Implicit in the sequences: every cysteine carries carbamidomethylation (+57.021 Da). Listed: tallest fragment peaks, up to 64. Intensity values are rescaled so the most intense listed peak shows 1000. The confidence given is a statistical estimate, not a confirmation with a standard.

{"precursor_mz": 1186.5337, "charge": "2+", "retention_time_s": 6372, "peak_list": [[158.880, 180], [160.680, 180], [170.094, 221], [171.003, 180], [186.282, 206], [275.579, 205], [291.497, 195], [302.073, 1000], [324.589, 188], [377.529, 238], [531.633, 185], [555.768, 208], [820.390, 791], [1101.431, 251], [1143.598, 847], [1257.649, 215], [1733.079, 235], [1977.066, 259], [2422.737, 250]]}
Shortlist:
#1 TCEWFEDFNPLISQNQTSR, possible, 60%
Neutral mass: 2371.053 Da
Peak labels: y7 (820.390) | y10 (1143.598) | y11 (1257.649)

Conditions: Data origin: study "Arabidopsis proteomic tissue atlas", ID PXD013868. Biological source: Arabidopsis thaliana. Experimental condition: strain: Columbia-0; genotype: wild type. Proteins were subjected to digestion with trypsin. Which instrument and fragmentation? Q Exactive HF and HCD.